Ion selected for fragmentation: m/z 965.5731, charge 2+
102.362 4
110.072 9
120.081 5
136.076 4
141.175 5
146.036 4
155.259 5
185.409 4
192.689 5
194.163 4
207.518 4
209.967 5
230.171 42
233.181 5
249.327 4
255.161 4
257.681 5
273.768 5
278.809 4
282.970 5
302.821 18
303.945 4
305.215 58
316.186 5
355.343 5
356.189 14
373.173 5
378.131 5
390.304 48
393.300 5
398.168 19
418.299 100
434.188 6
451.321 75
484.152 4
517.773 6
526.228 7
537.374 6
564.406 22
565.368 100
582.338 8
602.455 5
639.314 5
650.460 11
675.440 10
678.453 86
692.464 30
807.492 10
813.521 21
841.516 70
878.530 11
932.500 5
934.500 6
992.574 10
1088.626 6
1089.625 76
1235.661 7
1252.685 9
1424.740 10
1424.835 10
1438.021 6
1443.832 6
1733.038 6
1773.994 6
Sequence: [TMTpro]-IFLYPNADQLK[TMTpro] - 99%
PTMs: a TMTpro tag on the N-terminus and a TMTpro tag on K11
Molecular formula: C79[13C]14H146N16[15N]4O23
Monoisotopic mass: 1929.1221 Da
Mass error: +5.0 ppm
Cleavages seen: 10 of 10
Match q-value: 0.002
Protein match: Mitochondrial intermediate peptidase (Mipep, A6H611)
Taxon: Mus musculus
Neutral mass: 1929.132 Da
Explained peaks:
418.299 b1
565.368 b2
678.453 b3
1089.625 y7
451.321 y1
841.516 b4
305.215 whole tag
390.304 a1
692.464 y3
564.406 y2
813.521 a4
398.168 internal PNAD
878.530 y5
650.460 a3
992.574 y6
675.440 y3-NH3
807.492 y4
1252.685 y8
526.228 internal PNADQ
1235.661 y8-NH3
537.374 a2
639.314 internal PNADQL
120.081 immonium F
136.076 immonium Y

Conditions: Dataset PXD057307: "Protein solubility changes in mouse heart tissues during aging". Species sampled: Mus musculus. Conditions of this sample: material: heart tissue; fraction: 40. The digestion used trypsin. Run on Q Exactive HF, fragmented with HCD.